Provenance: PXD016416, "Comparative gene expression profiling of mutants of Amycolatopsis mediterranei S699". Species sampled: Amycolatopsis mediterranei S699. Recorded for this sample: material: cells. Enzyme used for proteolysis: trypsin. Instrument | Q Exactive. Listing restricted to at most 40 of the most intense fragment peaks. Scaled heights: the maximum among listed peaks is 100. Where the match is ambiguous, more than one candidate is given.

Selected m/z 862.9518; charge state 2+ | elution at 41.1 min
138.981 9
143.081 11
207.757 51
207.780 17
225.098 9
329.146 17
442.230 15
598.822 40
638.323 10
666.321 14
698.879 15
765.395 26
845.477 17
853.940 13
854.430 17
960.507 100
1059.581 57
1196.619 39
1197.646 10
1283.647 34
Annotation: 845.48 y8, 960.51 y9 +D, 1059.58 y10 +V, 1196.62 y11 +H, 598.82 y11²⁺, 1283.65 y12 +S, 698.88 y13²⁺ +L, 143.08 b2 +AA, 329.15 b4 +AD, 442.23 b5 +L, 666.32 b7 +SH, 765.40 b8 +V, 638.32 a7, 853.94 precursor-H2O²⁺, 854.43 precursor-NH3²⁺, 225.10 SH internal
Best candidate: AAADLSHVDTTLANGLR
Chance of being right: 0.90
Modified residues: none | Share of listed intensity explained: 83% | Bond coverage: 7 of 16 | Protein: Peptidase M16 (RAM_05845, A0A9R0NSA7) | Location: 30-46 | Protein's organism: Amycolatopsis mediterranei | Precursor neutral mass: 1723.889 Da | Residues whose order the peaks leave open: A3-D4, T10-R17